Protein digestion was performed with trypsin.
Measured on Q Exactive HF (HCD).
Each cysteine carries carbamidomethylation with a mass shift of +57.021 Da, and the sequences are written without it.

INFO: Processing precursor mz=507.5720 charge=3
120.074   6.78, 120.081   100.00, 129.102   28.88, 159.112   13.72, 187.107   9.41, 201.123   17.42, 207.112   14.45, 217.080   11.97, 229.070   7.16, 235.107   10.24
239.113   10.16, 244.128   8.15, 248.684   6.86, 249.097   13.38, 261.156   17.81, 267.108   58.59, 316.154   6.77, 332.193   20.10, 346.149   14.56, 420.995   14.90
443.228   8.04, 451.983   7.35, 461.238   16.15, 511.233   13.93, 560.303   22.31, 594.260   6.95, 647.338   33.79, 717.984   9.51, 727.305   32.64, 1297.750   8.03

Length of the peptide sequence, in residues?
13 residues long.

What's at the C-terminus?
Lysine (K).

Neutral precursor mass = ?
1519.694 Da, the result of (m/z minus 1.00728) times 3.

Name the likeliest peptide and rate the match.
HEPFTDFSVEANK
P(correct): 99%

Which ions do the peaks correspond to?
| m/z | ion |
|---|---|
| 120.081 | immonium F |
| 129.102 | y_1-H2O |
| 159.112 | internal SV-CO |
| 187.107 | internal SV |
| 207.112 | internal FS-CO |
| 217.080 | internal TD |
| 235.107 | internal FS |
| 239.113 | a_2 |
| 244.128 | y_2-NH3 |
| 249.097 | b_2-H2O |
| 261.156 | y_2 |
| 267.108 | b_2 |
| 332.193 | y_3 |
| 346.149 | b_3-H2O |
| 443.228 | y_4-H2O |
| 461.238 | y_4 |
| 511.233 | b_4 |
| 560.303 | y_5 |
| 594.260 | b_5-H2O |
| 647.338 | y_6 |
| 727.305 | b_6 |

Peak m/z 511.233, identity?
Ion b_4 is the peak at m/z 511.233: the first 4 residues (HEPF), charge 1+.

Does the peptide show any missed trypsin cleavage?
It has none.